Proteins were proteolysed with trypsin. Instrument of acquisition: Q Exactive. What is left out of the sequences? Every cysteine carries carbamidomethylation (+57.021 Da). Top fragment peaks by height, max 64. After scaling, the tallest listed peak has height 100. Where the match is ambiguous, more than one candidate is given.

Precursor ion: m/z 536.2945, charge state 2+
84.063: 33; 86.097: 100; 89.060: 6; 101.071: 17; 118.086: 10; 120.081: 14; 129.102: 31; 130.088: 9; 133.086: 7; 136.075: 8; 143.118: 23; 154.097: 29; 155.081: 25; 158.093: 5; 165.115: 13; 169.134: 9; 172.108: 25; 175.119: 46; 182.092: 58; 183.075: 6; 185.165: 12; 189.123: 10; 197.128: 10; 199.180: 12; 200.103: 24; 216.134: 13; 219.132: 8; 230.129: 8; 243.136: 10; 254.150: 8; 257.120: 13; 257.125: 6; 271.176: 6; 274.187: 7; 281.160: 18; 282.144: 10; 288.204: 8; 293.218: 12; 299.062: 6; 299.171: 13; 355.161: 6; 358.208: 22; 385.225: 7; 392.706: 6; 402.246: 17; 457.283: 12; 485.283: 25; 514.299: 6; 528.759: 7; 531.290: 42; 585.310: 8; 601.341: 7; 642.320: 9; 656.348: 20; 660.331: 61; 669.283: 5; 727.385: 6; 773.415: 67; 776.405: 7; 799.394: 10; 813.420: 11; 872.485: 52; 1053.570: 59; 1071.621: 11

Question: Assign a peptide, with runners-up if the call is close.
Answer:
  QAVLEENLR (confidence 0.99)

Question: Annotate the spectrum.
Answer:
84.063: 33 unassigned; 86.097: 100 imm L/I; 89.060: 6 unassigned; 101.071: 17 a1; 118.086: 10 unassigned; 120.081: 14 unassigned; 129.102: 31 unassigned; 130.088: 9 unassigned; 133.086: 7 unassigned; 136.075: 8 unassigned; 143.118: 23 unassigned; 154.097: 29 unassigned; 155.081: 25 unassigned; 158.093: 5 y1-NH3; 165.115: 13 unassigned; 169.134: 9 unassigned; 172.108: 25 a2; 175.119: 46 y1; 182.092: 58 b2-H2O; 183.075: 6 b2-NH3; 185.165: 12 unassigned; 189.123: 10 unassigned; 197.128: 10 unassigned; 199.180: 12 unassigned; 200.103: 24 b2; 216.134: 13 unassigned; 219.132: 8 unassigned; 230.129: 8 unassigned; 243.136: 10 internal LE; 254.150: 8 unassigned; 257.120: 13 unassigned; 257.125: 6 unassigned; 271.176: 6 a3; 274.187: 7 unassigned; 281.160: 18 b3-H2O; 282.144: 10 b3-NH3; 288.204: 8 y2; 293.218: 12 unassigned; 299.062: 6 unassigned; 299.171: 13 b3; 355.161: 6 unassigned; 358.208: 22 unassigned; 385.225: 7 unassigned; 392.706: 6 unassigned; 402.246: 17 y3; 457.283: 12 unassigned; 485.283: 25 unassigned; 514.299: 6 unassigned; 528.759: 7 unassigned; 531.290: 42 y4; 585.310: 8 unassigned; 601.341: 7 unassigned; 642.320: 9 y5-H2O; 656.348: 20 unassigned; 660.331: 61 y5; 669.283: 5 unassigned; 727.385: 6 unassigned; 773.415: 67 y6; 776.405: 7 unassigned; 799.394: 10 unassigned; 813.420: 11 unassigned; 872.485: 52 y7; 1053.570: 59 unassigned; 1071.621: 11 unassigned